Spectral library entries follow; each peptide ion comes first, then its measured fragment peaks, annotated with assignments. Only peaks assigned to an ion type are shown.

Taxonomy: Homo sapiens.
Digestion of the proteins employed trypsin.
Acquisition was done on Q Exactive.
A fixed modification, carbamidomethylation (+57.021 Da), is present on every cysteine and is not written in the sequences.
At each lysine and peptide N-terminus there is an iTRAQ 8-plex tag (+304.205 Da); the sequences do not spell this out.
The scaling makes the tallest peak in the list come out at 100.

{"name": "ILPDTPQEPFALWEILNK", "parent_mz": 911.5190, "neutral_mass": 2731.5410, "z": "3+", "moz": [102.055, 159.092, 316.166, 355.159, 418.292, 451.314, 531.378, 565.359, 678.447, 743.454, 791.531, 844.505, 920.563, 1198.659], "RelativeIntensity": [11, 52, 51, 18, 100, 61, 86, 40, 37, 19, 11, 35, 11, 18], "ion": ["imm E", "imm W", "int PFA", "int PQE", "b1", "y1", "b2", "y2", "y3", "b4", "y4", "b5", "y5", "b8"]}
Match probability: 0.99

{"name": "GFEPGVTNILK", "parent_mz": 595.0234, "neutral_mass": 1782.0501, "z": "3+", "moz": [155.082, 157.097, 216.098, 305.210, 451.316, 481.305, 509.300, 564.400, 610.346, 638.343, 792.416, 891.484, 1106.573], "RelativeIntensity": [24, 10, 22, 19, 100, 15, 32, 69, 16, 92, 47, 15, 11], "ion": ["int PG", "int GV", "int TN", "whole tag", "y1", "a2", "b2", "y2", "a3", "b3", "b5", "b6", "b8"]}
Match probability: 0.99

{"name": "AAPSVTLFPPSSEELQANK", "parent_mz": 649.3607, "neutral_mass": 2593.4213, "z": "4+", "moz": [101.071, 167.082, 185.092, 282.145, 305.209, 376.247, 419.290, 447.284, 451.315, 498.220, 565.359, 613.359, 627.262, 631.370, 636.396, 730.437, 752.400, 764.453, 813.474, 831.486, 944.569, 1091.635], "RelativeIntensity": [9, 9, 11, 11, 18, 51, 10, 100, 36, 17, 28, 20, 39, 29, 32, 21, 28, 11, 52, 33, 21, 14], "ion": ["imm Q", "int PS-H2O", "int PS", "int PPS", "whole tag", "b1", "a2", "b2", "y1", "int PPSSE", "y2", "b4-H2O", "int PPSSEE", "b4", "y3", "b5", "y11^2", "y4", "b6-H2O", "b6", "b7", "b8"]}
Match probability: 0.99

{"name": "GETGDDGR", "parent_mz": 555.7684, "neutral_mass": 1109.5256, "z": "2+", "moz": [112.087, 158.092, 175.119, 215.114, 232.140, 330.140, 347.167, 362.231, 463.280, 491.273, 519.214, 592.321, 620.262, 764.369, 879.401], "RelativeIntensity": [5, 16, 11, 10, 100, 4, 33, 9, 5, 8, 4, 4, 10, 10, 12], "ion": ["imm R-NH3", "y1-NH3", "y1", "y2-NH3", "y2", "y3-NH3", "y3", "b1", "a2", "b2", "y5", "b3", "y6", "b5", "b6"]}
Match probability: 0.99

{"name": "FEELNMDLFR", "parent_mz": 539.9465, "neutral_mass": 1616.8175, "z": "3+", "moz": [102.055, 104.053, 158.092, 175.119, 305.161, 305.209, 322.188, 424.282, 435.271, 452.277, 550.299, 581.320, 681.338, 682.359, 710.363, 795.380], "RelativeIntensity": [49, 15, 20, 100, 17, 39, 17, 17, 57, 54, 39, 49, 29, 25, 62, 36], "ion": ["imm E", "imm M", "y1-NH3", "y1", "y2-NH3", "whole tag", "y2", "a1", "y3", "b1", "y4", "b2", "y5", "a3", "b3", "y6"]}
Match probability: 0.99